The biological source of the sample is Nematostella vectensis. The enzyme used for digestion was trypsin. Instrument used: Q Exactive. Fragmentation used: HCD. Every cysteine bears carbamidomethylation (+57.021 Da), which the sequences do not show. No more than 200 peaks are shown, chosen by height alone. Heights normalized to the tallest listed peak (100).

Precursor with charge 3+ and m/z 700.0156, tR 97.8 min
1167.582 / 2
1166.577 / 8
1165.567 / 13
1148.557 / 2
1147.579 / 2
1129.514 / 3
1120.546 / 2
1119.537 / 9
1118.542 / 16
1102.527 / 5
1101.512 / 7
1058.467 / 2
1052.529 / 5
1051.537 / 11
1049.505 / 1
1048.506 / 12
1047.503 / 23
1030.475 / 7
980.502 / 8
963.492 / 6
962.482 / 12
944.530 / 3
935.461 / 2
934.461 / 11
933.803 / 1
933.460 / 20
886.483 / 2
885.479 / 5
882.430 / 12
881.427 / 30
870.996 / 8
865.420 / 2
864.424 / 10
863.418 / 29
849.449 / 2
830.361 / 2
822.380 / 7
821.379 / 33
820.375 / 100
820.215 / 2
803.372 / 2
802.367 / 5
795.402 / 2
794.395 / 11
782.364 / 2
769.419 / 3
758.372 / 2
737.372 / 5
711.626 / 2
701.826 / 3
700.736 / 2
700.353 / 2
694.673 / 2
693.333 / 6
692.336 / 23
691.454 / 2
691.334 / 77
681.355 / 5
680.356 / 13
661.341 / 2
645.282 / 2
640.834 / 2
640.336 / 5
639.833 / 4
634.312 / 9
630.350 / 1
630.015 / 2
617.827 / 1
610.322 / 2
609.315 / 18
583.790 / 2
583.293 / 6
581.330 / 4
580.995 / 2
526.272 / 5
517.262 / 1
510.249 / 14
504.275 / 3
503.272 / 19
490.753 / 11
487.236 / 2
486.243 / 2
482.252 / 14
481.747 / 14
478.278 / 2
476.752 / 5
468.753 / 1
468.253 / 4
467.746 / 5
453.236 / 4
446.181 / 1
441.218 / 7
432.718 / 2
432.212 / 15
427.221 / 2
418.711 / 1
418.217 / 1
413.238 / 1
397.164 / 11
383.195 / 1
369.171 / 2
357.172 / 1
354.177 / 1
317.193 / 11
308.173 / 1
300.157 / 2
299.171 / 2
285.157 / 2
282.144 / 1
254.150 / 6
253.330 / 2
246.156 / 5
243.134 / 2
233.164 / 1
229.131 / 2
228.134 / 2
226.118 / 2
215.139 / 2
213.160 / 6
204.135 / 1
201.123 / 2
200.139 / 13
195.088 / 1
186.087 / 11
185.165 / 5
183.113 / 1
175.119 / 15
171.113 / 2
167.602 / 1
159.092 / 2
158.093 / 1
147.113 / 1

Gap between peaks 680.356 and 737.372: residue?
The gap equals 57.016 and corresponds to glycine (G), which has a residue mass of 57.021.

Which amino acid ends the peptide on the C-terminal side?
R (arginine).

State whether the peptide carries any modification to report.
No, none to report.

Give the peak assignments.
175.119 y1, 246.156 y2, 317.193 y3, 503.272 y4, 634.312 y5, 691.334 y6, 820.375 y7, 933.460 y8, 1047.503 y9, 1118.542 y10, 397.164 b4, 510.249 b5, 609.315 b6, 680.356 b7, 737.372 b8, 794.395 b9, 881.427 b10, 441.218 b10 2+, 980.502 b11, 490.753 b11 2+, 1051.537 b12, 526.272 b12 2+, 1165.567 b13, 583.293 b13 2+, 639.833 b14 2+, 158.093 y1-NH3, 229.131 y2-NH3, 486.243 y4-NH3, 802.367 y7-H2O, 1030.475 y9-NH3, 1101.512 y10-NH3, 863.418 b10-H2O, 432.212 b10-H2O 2+, 481.747 b11-H2O 2+, 517.262 b12-H2O 2+, 1147.579 b13-H2O, 1148.557 b13-NH3, 369.171 a4, 482.252 a5, 171.113 int VA, 185.165 int IV-CO, 186.087 int AN, 195.088 int GH, 200.139 int NI-CO, 213.160 int IV, 215.139 int IE-CO, 228.134 int NI, 243.134 int IE, 282.144 int IEG-H2O, 285.157 int VAN, 299.171 int ANI, 300.157 int IEG, 308.173 int GHI, 159.092 immonium W, 432.718 b10-H2O 2+ isotope, 504.275 y4 isotope, 583.790 b13 2+ isotope, 610.322 b6 isotope, 640.336 b14 2+ isotope, 640.834 b14 2+ 2nd isotope, 681.355 b7 isotope, 692.336 y6 isotope, 693.333 y6 2nd isotope, 795.402 b9 isotope, 803.372 y7-H2O isotope, 821.379 y7 isotope, 822.380 y7 2nd isotope, 864.424 b10-H2O isotope, 865.420 b10-H2O 2nd isotope, 882.430 b10 isotope, 934.461 y8 isotope, 935.461 y8 2nd isotope, 1048.506 y9 isotope, 1049.505 y9 2nd isotope, 1119.537 y10 isotope, 1120.546 y10 2nd isotope, 1166.577 b13 isotope, 1167.582 b13 2nd isotope

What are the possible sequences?
AMGHIVAGGSVANIEGMWAAR (prob. 0.99)

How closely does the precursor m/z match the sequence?
The error is +0.1 ppm relative to the theoretical m/z of 700.0155.

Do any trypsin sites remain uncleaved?
Missed sites: 0.

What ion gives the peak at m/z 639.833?
That's b14 2+ at m/z 639.833, in other words the first 14 residues (AMGHIVAGGSVANI), charge 2+.